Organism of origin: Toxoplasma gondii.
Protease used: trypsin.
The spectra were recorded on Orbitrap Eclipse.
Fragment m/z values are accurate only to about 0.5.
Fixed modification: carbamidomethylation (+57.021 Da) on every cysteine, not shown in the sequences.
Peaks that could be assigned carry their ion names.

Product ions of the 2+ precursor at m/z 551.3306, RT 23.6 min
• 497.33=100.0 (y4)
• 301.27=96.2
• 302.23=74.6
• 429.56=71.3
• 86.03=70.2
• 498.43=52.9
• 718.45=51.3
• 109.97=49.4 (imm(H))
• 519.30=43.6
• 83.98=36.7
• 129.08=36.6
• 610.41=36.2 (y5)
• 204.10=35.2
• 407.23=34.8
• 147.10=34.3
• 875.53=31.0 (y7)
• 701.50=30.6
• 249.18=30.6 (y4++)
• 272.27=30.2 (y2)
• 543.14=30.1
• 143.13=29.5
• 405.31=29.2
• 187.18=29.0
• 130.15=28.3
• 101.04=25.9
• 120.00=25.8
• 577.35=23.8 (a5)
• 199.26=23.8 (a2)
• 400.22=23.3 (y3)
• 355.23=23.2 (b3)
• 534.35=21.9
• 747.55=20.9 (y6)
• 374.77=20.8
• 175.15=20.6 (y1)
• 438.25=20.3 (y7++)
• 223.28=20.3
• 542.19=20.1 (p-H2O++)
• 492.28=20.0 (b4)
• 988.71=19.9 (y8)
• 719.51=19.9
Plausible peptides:
- ILQHLPQPR 99%
PTMs: none
Formula: C50H84N16O12
Theoretical neutral mass: 1100.6455 Da
Explained intensity: 34%
Cleavages seen: 8 of 8
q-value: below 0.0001
Taxon: Toxoplasma gondii
Order not fixed by the main ion series: none